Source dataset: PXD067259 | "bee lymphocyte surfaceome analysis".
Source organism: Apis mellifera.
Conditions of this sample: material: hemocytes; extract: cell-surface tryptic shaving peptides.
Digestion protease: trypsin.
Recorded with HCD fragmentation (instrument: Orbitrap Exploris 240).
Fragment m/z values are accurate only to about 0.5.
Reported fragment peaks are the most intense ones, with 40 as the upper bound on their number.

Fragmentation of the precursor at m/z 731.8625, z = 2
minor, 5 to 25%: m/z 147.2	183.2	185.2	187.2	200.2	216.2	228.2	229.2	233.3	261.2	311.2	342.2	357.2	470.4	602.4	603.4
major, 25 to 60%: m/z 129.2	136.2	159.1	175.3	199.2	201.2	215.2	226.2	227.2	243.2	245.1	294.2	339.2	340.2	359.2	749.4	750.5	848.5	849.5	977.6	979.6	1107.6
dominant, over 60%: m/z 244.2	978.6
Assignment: ENLEEVFNEAIR
Certainty: 99%
Mods: none
Chemical formula: C63H99N17O23
Calculated monoisotopic mass: 1461.7100 Da
Bond coverage: 8 of 11
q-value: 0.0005
Species: Apis mellifera
Neutral mass: 1461.710 Da
Order not fixed by the main ion series: E1-N2, N8-E9, A10-I11
What each peak is:
ion	m/z
y1	175.3
y3	359.2
y5	602.4
y6	749.4
y7	848.5
y8	977.6
b2	244.2
b3	357.2
y4-18	470.4
b2-18	226.2
b3-18	339.2